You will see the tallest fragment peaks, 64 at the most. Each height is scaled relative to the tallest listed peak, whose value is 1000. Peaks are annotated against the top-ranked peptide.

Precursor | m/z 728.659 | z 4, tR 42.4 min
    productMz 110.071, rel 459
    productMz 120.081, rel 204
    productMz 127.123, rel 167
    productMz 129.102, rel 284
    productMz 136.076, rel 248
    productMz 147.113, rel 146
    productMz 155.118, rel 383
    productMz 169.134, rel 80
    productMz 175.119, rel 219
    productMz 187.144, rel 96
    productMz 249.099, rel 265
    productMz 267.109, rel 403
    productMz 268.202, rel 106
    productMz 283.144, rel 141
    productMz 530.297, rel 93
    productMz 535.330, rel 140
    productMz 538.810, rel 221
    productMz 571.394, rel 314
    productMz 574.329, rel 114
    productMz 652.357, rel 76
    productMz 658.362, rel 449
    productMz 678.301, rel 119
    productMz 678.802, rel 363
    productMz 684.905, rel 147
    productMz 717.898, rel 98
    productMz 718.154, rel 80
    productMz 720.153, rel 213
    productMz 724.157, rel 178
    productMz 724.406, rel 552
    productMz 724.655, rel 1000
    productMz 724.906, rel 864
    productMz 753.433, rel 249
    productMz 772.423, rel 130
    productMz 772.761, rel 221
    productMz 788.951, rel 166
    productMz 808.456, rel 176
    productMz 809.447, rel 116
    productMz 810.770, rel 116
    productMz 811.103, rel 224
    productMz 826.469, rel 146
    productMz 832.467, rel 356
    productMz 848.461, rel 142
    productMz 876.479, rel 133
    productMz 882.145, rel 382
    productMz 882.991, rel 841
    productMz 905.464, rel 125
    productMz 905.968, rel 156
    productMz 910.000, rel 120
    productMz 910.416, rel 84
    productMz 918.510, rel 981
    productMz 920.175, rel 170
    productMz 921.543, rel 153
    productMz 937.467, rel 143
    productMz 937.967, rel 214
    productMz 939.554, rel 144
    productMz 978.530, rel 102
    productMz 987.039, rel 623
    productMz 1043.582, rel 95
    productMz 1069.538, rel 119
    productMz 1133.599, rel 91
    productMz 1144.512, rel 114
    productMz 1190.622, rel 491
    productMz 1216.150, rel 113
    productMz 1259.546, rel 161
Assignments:
- 724.655: prec-NH3++++ iso1
- 918.510: y17++
- 724.906: prec-NH3++++ iso2
- 882.991: y16++
- 987.039: y18++
- 724.406: prec-NH3++++
- 1190.622: b23-H2O++
- 110.071: immonium H
- 658.362: y18+++
- 155.118: b1
- 882.145: y25+++
- 832.467: y15++
- 571.394: y5
- 753.433: y13++
- 811.103: y23+++ iso1
- 538.810: b10++
- 175.119: y1
- 724.157: prec-H2O++++
- 808.456: b8-H2O
- 127.123: a1
- 788.951: y14++
- 921.543: b9-H2O
- 684.905: y12++
- 826.469: b8
- 939.554: b9
- 848.461: y24+++
- 535.330: y9++
- 772.423: b15++
- 910.000: y17-NH3++
- 809.447: b8-NH3
- 810.770: y23+++
- 574.329: b11++
- 268.202: b2
- 978.530: y18-NH3++
- 1043.582: y19++
- 530.297: b10-NH3++
What it could be:
1. [Delta:H(2)C(2)]-KLTLDGATIHATSAHGLENRIDGLIIR (tentative)

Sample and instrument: Taxon: Prevotella intermedia ATCC 25611 = DSM 20706. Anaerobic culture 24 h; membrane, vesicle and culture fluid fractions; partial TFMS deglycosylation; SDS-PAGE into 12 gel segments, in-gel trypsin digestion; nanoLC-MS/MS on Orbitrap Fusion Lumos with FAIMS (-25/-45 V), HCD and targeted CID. Experimental condition: strain: ATCC 25611; medium: brain-heart infusion and tryptic soy broth with hemin, vitamin K and cysteine; time: 24 h growth. Digestion enzyme: trypsin. The spectra were recorded on Orbitrap Fusion Lumos.